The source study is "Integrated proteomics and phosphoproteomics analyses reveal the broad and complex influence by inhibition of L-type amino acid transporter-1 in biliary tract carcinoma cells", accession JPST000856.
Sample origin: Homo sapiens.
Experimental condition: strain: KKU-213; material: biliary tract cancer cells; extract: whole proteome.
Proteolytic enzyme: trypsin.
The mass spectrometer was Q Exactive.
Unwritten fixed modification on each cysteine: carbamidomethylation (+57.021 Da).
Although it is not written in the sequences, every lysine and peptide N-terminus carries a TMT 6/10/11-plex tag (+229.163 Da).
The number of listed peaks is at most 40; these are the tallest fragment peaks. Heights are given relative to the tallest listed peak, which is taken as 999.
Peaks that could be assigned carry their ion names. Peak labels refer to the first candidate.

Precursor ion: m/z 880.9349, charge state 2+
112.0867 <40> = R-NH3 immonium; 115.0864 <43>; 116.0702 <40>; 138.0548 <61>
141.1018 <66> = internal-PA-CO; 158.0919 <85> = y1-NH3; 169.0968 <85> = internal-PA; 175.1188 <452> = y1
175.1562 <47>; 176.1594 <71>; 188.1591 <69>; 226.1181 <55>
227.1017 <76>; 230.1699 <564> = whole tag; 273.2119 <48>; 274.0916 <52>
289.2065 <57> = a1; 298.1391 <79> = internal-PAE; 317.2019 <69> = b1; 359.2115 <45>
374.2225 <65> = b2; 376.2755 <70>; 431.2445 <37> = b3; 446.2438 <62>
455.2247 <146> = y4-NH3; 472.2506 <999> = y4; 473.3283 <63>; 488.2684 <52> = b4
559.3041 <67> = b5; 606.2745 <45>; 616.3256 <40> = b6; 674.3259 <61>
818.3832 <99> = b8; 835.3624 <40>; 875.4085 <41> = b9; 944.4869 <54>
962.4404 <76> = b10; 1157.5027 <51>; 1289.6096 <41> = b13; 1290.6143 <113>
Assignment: SGGGAGSN[Deamidated]GSVLDPAER [0.95]
Elemental formula: C68[13C]4H118N21[15N]O29
Mass error: +0.7 ppm
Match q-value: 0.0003
Observed mass: 1759.855 Da
Residues the ladder does not order: S7-N8, V11-D13, P14-E16